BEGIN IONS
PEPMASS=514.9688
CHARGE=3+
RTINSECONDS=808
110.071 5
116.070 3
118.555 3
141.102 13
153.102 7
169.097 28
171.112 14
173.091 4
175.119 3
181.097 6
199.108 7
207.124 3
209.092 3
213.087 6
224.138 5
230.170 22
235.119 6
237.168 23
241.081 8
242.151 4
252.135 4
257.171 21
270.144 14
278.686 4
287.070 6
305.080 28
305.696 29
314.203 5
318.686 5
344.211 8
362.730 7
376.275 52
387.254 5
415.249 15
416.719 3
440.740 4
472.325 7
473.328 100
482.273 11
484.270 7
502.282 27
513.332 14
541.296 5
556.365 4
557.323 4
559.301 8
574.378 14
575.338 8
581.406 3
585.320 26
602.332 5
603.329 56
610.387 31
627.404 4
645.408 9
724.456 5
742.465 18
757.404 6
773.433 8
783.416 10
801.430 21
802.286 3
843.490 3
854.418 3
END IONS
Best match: (tmt)-NASTPTPATPK(tmt) [0.99]
Share of listed intensity explained: 68%; Backbone bonds with an ion: 9 of 10; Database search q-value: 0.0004
Explained peaks: int(PA-CO) (141.102), int(PA) (169.097), int(TP-CO) (171.112), int(AT) (173.091), int(TP-H2O) (181.097), int(TP) (199.108), intact tag (230.170), y2 2+ (237.168), int(TPA-H2O) (252.135), int(TPA) (270.144), y3-H2O 2+ (278.686), y4-H2O 2+ (314.203), b1 (344.211), y5-H2O 2+ (362.730), y1 (376.275), a2 (387.254), b2 (415.249), y2 (473.328), b3-H2O (484.270), b3 (502.282), y3-H2O (556.365), y3 (574.378), a4 (575.338), b4-H2O (585.320), b4 (603.329), y4-H2O (627.404), y4 (645.408), y5-H2O (724.456), y5 (742.465), a6 (773.433), b6-H2O (783.416), b6 (801.430)

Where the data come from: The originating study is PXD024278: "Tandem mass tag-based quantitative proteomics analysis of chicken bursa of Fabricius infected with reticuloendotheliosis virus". Taxon: Gallus gallus. Protease: trypsin. Instrument and fragmentation method: Q Exactive Plus, HCD.